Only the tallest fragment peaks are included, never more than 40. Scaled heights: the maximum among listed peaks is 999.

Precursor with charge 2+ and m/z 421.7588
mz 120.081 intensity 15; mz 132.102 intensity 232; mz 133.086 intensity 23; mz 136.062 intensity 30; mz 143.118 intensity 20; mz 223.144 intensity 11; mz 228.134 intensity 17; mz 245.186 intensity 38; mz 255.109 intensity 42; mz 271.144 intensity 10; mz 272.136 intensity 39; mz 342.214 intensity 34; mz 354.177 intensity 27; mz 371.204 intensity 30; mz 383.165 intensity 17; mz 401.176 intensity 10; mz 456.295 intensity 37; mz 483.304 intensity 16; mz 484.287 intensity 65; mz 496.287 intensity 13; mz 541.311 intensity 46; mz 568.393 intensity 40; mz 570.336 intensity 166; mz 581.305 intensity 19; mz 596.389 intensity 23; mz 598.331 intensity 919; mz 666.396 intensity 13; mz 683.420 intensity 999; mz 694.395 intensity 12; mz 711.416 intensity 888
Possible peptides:
1. DRVIGGLL (confident)
PTMs: none
Precursor error: +1.1 ppm
Protein's organism: Homo sapiens
Measured neutral mass: 841.503 Da
Ion assignments: {"y1": 132.102, "y2": 245.186, "b2": 272.136, "b3": 371.204, "b4": 484.287, "b5": 541.311, "b6": 598.331, "b7": 711.416, "b2-NH3": 255.109, "b3-NH3": 354.177, "b6-NH3": 581.305, "b7-NH3": 694.395, "a4": 456.295, "a6": 570.336, "a7": 683.420, "internal IGG": 228.134}

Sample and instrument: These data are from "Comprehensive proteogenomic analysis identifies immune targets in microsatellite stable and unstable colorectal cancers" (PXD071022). The sample was sourced from Homo sapiens. The sample: material: primary tumor tissue (colon); clinical group: colorectal adenocarcinoma; extract: HLA class I peptides (W6/32 immunoprecipitation). Note that the peptides were measured with no protease digestion. The data come from Orbitrap Ascend.